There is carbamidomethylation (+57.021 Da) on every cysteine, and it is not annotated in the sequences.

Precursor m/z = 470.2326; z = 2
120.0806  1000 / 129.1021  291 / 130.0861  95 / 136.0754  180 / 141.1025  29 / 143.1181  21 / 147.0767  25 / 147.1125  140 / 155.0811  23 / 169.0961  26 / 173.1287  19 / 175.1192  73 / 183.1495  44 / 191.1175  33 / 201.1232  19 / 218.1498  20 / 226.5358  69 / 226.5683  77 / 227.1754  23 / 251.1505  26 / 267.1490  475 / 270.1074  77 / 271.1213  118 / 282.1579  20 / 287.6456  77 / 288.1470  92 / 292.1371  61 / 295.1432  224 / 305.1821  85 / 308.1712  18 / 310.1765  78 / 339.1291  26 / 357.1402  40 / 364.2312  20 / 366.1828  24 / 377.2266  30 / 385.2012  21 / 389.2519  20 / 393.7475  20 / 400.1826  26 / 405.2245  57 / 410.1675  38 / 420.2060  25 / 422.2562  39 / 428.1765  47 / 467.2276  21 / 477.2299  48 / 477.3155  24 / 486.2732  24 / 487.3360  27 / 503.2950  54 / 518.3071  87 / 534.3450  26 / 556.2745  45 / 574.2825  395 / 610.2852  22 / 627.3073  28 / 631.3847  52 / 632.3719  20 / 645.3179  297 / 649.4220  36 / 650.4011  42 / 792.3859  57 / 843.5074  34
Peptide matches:
1. FFAPGDSAK: 0.99
Modified residues: none; Monoisotopic mass: 938.4498 Da; Error: +0.9 ppm; Share of listed intensity explained: 67%; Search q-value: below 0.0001; Protein: CRISPR-associated protein, Csx2 family (Ferpe_1541, H9UDL5); Protein positions: 268-276; Protein's organism: Fervidobacterium pennivorans
Peaks accounted for: 147.1125 is y1; 218.1498 is y2; 305.1821 is y3; 420.2060 is y4; 477.2299 is y5; 574.2825 is y6; 287.6456 is y6(2+); 645.3179 is y7; 792.3859 is y8; 295.1432 is b2; 366.1828 is b3; 129.1021 is y1-18; 130.0861 is y1-17; 201.1232 is y2-17; 556.2745 is y6-18; 627.3073 is y7-18; 267.1490 is a2; 141.1025 is int(AP-28); 155.0811 is int(PG); 169.0961 is int(AP); 270.1074 is int(PGD); 357.1402 is int(PGDS); 428.1765 is int(PGDSA); 120.0806 is Imm-F

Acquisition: Sampled organism(s): Fervidobacterium pennivorans DSM 9078. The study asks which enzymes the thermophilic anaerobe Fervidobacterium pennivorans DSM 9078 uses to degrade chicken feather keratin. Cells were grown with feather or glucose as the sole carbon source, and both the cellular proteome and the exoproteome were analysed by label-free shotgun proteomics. The sample: strain: DSM 9078; genome: CP003260. The protease here was trypsin. The peptides were measured on Orbitrap Exploris 480.